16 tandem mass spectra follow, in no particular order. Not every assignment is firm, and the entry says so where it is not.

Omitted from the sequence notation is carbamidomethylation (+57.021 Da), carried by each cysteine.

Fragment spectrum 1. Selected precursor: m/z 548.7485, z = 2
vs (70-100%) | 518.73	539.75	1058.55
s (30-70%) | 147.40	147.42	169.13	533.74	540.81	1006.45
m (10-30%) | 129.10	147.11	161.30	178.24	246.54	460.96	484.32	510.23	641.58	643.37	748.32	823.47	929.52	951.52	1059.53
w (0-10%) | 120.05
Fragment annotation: no ion series assigned
Top hit: no reliable match

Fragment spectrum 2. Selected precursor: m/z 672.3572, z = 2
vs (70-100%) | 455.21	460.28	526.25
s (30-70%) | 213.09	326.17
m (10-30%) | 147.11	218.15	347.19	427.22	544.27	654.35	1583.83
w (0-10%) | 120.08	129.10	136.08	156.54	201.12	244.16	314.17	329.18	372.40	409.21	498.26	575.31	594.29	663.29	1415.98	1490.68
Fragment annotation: no ion series assigned
Top hit: no peptide assigned

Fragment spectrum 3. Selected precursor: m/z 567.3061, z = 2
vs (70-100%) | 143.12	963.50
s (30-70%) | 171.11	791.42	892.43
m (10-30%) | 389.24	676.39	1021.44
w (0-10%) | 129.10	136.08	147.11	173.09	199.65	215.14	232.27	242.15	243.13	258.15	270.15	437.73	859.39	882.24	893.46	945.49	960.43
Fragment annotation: y1-H2O (129.10), a2 (143.12), y1 (147.11), b2 (171.11), int(AT) (173.09), int(IE-CO) (215.14), b3 (242.15), int(IE) (243.13), y2-H2O (258.15), y3 (389.24), y8-H2O²⁺ (437.73), y6 (676.39), y7 (791.42), y9-H2O (945.49), y9 (963.50)
Top hit: AVATDTSVIEK, secure
Protein: Formin-like protein 6 isoform X1 (LOC113497128, A0A7E5VVG4)

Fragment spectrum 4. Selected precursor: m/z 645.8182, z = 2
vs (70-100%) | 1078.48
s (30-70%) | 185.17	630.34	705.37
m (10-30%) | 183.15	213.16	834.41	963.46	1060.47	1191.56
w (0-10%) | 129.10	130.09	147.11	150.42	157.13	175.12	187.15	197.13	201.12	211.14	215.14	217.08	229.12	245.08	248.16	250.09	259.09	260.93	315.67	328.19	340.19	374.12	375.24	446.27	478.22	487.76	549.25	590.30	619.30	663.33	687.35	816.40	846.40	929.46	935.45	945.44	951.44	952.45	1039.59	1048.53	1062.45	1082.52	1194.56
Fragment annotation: no ion series assigned
Top hit: unidentified

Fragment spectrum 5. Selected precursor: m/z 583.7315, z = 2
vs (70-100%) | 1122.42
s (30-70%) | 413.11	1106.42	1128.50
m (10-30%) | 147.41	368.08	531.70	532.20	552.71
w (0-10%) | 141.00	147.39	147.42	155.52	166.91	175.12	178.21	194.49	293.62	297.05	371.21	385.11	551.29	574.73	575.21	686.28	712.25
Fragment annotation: no ion series assigned
Top hit: unidentified

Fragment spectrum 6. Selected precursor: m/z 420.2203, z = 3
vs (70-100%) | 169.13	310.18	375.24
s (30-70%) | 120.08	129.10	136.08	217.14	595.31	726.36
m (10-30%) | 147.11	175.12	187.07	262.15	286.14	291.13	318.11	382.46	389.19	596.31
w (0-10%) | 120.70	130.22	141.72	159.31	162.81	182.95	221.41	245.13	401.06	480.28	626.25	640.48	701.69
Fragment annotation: no ion series assigned
Top hit: no reliable match

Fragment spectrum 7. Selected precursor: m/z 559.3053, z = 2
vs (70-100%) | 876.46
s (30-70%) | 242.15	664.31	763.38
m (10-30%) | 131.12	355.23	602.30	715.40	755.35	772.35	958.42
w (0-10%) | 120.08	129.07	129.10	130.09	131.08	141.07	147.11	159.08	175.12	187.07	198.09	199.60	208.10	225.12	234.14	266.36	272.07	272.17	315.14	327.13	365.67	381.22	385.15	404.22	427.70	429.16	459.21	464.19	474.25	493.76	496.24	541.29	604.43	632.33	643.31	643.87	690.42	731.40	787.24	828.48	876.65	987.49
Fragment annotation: y1 (175.12), b2-NH3 (225.12), b2 (242.15), b3 (355.23), y3 (464.19), y8-H2O²⁺ (493.76), y5 (664.31), y6 (763.38), y7 (876.46), y8-NH3 (987.49)
Top hit: LQLVSLCER, probable

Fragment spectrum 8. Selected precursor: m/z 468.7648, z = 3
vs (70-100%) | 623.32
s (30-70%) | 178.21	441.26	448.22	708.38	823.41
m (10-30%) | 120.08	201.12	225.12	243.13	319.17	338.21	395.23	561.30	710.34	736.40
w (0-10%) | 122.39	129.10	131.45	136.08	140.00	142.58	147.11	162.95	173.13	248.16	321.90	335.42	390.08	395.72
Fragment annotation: no ion series assigned
Top hit: not identified

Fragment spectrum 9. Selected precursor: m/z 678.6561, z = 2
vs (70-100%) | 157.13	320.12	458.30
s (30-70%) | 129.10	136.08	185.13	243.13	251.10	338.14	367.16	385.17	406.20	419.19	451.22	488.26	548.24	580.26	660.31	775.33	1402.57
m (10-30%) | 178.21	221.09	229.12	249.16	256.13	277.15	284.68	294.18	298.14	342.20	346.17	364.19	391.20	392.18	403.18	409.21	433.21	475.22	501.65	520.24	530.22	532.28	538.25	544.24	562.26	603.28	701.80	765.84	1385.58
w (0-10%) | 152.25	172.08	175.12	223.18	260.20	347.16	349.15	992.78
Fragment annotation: no ion series assigned
Top hit: no confident match

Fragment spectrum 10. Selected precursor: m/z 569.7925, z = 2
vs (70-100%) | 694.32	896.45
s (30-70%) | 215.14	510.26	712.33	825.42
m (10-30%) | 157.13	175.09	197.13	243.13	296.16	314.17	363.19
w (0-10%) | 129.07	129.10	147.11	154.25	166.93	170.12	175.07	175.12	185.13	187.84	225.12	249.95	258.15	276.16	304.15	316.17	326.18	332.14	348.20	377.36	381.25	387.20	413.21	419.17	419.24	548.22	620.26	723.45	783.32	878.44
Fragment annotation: no ion series assigned
Top hit: none found

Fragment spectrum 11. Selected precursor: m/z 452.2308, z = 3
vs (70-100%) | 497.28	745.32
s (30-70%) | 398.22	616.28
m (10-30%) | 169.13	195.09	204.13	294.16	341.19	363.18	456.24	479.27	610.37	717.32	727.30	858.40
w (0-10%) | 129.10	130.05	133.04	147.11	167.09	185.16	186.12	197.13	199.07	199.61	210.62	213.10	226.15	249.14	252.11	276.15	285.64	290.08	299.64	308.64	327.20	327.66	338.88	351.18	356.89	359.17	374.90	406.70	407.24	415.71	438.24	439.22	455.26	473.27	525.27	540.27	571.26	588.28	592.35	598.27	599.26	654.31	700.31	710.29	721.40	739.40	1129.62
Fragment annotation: no ion series assigned
Top hit: no reliable match

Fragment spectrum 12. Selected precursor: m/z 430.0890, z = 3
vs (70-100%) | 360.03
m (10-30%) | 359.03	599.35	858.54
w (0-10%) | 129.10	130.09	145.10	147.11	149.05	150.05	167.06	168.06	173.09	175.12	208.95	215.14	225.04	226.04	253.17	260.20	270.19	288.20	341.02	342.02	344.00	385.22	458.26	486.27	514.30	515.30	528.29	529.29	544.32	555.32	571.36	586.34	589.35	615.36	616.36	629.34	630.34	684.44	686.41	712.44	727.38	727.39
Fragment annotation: no ion series assigned
Top hit: unknown

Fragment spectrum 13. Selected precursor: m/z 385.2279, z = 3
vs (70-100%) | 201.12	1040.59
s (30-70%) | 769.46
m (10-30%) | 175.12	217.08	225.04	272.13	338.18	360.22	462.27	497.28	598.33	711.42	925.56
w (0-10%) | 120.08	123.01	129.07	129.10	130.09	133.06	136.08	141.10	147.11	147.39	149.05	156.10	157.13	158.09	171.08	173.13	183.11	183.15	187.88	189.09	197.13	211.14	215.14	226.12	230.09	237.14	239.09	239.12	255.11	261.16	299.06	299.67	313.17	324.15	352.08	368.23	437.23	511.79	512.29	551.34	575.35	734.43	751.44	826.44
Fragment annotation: no ion series assigned
Top hit: no reliable match

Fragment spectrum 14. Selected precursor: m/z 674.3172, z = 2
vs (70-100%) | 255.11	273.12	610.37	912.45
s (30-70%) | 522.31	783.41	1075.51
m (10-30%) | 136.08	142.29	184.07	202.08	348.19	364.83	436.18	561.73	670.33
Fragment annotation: no ion series assigned
Top hit: no reliable match

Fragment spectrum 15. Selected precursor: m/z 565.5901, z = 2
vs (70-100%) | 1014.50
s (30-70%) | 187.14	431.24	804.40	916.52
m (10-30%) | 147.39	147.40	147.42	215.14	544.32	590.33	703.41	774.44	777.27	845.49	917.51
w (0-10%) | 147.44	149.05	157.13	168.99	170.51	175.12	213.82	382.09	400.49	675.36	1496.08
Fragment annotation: no ion series assigned
Top hit: none found

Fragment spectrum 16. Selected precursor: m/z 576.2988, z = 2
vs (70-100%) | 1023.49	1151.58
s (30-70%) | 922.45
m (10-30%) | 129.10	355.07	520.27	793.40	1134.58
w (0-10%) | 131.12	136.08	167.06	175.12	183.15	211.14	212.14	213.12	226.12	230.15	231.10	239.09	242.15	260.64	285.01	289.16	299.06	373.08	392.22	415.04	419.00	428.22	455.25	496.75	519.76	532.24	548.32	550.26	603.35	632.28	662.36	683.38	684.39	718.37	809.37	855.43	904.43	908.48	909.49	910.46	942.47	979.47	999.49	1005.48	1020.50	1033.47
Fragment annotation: Imm-Y (136.08), b2-H2O (212.14), b2-NH3 (213.12), b2 (230.15), y3 (392.22), y4 (548.32), y5 (662.36), y6 (793.40), y7-H2O (904.43), y7 (922.45), y8-H2O (1005.48), b8 (1020.50), y8 (1023.49)
Top hit: KTEMNRPYL, secure

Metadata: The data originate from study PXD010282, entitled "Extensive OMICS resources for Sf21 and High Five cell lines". Organisms in this study: Spodoptera frugiperda and Trichoplusia ni. Digestion: trypsin. Peaks come from MaxQuant's processed lists, in which most multiply charged fragments are given as 1+.